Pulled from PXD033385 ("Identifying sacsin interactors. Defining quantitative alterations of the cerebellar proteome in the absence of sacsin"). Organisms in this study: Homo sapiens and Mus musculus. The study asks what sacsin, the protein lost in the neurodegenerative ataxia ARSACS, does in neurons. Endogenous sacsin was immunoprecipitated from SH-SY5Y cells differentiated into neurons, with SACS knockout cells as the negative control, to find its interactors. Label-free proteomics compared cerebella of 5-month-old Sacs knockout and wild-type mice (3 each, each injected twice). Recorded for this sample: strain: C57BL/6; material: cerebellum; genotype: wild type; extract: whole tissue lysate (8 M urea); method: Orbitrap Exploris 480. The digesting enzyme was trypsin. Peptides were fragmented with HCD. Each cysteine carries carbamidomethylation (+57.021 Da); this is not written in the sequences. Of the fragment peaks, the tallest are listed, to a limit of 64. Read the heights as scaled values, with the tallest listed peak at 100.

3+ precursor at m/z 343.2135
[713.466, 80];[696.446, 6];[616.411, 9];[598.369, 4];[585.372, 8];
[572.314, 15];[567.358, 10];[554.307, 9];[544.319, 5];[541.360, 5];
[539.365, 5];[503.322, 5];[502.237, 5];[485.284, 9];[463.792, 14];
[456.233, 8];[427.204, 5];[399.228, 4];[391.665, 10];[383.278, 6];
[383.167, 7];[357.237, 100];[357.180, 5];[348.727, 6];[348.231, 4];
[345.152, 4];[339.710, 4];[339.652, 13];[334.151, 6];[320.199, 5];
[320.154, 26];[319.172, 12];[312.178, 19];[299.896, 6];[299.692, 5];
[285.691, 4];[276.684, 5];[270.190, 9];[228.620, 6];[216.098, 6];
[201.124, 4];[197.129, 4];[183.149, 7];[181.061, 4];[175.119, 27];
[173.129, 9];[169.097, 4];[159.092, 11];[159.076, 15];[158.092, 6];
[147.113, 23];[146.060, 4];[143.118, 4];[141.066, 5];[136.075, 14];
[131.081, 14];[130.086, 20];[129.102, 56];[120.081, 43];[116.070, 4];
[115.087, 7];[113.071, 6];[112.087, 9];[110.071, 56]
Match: TGGVPIRTVK, 99%
Mods: none
Monoisotopic mass: 1026.6186 Da
Error: +0.1 ppm
Share of listed intensity explained: 45%
Bonds covered: 6 of 9
Fragment matches:
[713.466, 80] <y6>;[696.446, 6] <y6-NH3>;[616.411, 9] <y5>;[598.369, 4] <?>;[585.372, 8] <?>;
[572.314, 15] <?>;[567.358, 10] <int PIRTV>;[554.307, 9] <?>;[544.319, 5] <?>;[541.360, 5] <?>;
[539.365, 5] <?>;[503.322, 5] <?>;[502.237, 5] <?>;[485.284, 9] <?>;[463.792, 14] <y9^2>;
[456.233, 8] <?>;[427.204, 5] <?>;[399.228, 4] <?>;[391.665, 10] <?>;[383.278, 6] <?>;
[383.167, 7] <?>;[357.237, 100] <y6^2>;[357.180, 5] <?>;[348.727, 6] <y6-NH3^2>;[348.231, 4] <y6-H2O^2>;
[345.152, 4] <?>;[339.710, 4] <?>;[339.652, 13] <?>;[334.151, 6] <?>;[320.199, 5] <?>;
[320.154, 26] <?>;[319.172, 12] <?>;[312.178, 19] <?>;[299.896, 6] <?>;[299.692, 5] <?>;
[285.691, 4] <?>;[276.684, 5] <?>;[270.190, 9] <?>;[228.620, 6] <?>;[216.098, 6] <b3>;
[201.124, 4] <?>;[197.129, 4] <?>;[183.149, 7] <?>;[181.061, 4] <?>;[175.119, 27] <?>;
[173.129, 9] <?>;[169.097, 4] <?>;[159.092, 11] <?>;[159.076, 15] <b2>;[158.092, 6] <?>;
[147.113, 23] <y1>;[146.060, 4] <?>;[143.118, 4] <?>;[141.066, 5] <b2-H2O>;[136.075, 14] <?>;
[131.081, 14] <a2>;[130.086, 20] <y1-NH3>;[129.102, 56] <y1-H2O>;[120.081, 43] <?>;[116.070, 4] <?>;
[115.087, 7] <?>;[113.071, 6] <?>;[112.087, 9] <Imm-R-NH3>;[110.071, 56] <?>